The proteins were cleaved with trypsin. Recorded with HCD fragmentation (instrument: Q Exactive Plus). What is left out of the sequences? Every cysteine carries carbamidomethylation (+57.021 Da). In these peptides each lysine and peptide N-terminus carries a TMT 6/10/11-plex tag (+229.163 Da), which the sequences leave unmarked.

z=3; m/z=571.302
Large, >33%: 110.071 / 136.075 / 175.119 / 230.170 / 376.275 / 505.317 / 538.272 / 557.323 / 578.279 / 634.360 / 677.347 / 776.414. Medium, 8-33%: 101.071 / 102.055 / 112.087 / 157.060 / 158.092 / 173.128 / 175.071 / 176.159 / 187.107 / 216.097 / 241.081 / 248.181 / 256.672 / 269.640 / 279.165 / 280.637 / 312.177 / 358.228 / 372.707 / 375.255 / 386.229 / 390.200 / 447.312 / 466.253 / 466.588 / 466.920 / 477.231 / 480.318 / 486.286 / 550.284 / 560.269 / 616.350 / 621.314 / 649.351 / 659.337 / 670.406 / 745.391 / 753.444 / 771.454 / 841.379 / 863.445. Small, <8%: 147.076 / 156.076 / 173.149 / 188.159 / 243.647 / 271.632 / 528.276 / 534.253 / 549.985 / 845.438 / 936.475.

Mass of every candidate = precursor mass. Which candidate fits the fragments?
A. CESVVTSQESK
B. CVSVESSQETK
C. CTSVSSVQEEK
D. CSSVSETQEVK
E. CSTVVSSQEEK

E, which is CSTVVSSQEEK.

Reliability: 0.99
What each peak is: 101.071 imm Q, 102.055 imm E, 230.170 tag ion, 372.707 y4-H2O++, 376.275 y1, 390.200 b1, 477.231 b2, 505.317 y2, 550.284 a3, 560.269 b3-H2O, 578.279 b3, 616.350 y3-H2O, 634.360 y3, 649.351 a4, 659.337 b4-H2O, 677.347 b4, 745.391 y4-NH3, 776.414 b5, 845.438 b6-H2O, 863.445 b6, 936.475 y6